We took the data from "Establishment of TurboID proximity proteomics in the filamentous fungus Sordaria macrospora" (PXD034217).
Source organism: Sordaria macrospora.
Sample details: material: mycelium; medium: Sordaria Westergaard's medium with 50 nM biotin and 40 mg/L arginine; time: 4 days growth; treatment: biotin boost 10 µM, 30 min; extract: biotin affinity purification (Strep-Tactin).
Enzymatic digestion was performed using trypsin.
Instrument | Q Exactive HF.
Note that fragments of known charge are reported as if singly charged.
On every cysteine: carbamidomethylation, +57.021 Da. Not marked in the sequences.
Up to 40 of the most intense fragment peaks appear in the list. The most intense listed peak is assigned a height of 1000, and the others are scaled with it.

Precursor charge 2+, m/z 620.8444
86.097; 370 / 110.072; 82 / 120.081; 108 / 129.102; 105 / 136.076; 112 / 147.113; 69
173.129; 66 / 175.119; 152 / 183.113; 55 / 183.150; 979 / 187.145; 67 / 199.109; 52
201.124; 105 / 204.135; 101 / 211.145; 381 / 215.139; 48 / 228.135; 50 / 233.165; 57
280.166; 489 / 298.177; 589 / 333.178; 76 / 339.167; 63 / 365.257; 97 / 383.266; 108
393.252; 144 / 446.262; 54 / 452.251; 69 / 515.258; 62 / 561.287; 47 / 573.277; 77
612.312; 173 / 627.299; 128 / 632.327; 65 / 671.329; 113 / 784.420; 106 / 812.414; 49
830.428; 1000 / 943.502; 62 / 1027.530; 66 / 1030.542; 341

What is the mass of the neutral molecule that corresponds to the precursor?
1239.674 Da [(m/z − 1.00728) × 2].

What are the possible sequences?
1. PISIPTAS[Formyl]LEGK (90%)

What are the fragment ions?
imm(L/I)	86.097
y1-H2O	129.102
y1	147.113
internal IS-CO	173.129
internal IS-H2O	183.113
a2	183.150
internal PT	199.109
internal IS	201.124
y2	204.135
b2	211.145
b3-H2O	280.166
b3	298.177
y3	333.178
b4-H2O	393.252
y4	446.262
y5	561.287
internal PTAS[Formyl]LE	627.299
y6	632.327
y8-H2O	812.414
y8	830.428
y10	1030.542

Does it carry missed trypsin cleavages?
None were missed.

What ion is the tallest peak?
What appears at m/z 830.428 is y8, namely the last 8 residues (PTASLEGK), charge 1+.